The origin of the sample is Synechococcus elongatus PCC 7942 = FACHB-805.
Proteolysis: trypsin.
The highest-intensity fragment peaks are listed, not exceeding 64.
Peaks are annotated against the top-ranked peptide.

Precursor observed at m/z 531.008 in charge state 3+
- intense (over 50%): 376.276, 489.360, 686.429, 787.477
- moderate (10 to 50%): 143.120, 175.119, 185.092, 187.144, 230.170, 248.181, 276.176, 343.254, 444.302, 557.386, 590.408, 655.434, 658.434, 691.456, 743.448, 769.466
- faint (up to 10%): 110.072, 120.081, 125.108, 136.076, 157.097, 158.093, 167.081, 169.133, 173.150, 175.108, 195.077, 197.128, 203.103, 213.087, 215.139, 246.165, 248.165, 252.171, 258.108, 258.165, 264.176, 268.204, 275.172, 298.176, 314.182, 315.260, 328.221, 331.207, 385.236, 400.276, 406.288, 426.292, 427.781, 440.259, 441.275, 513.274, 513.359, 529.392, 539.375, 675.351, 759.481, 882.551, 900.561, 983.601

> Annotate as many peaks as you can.
376.276 [y(1) +K[TMT6plex]]; 489.360 [y(2) +I]; 590.408 [y(3) +T]; 691.456 [y(4) +T]; 343.254 [b(1) +[TMT6plex]-I]; 444.302 [b(2) +T]; 557.386 [b(3) +L]; 686.429 [b(4) +E]; 787.477 [b(5) +T]; 900.561 [b(6) +L]; 426.292 [b(2)-H2O]; 539.375 [b(3)-H2O]; 769.466 [b(5)-H2O]; 882.551 [b(6)-H2O]; 983.601 [b(7)-H2O]; 315.260 [a(1)]; 529.392 [a(3)]; 658.434 [a(4)]; 759.481 [a(5)]; 175.108 [TT-CO internal]; 185.092 [TT-H2O internal]; 187.144 [TL-CO internal]; 197.128 [TL-H2O internal]; 203.103 [TT internal]; 215.139 [TL internal]; 230.170 [tag ion]

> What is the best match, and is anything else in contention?
[TMT6plex]-ITLETLTTIK[TMT6plex] (confidence 0.99)

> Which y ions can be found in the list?
y1, y2, y3 and y4.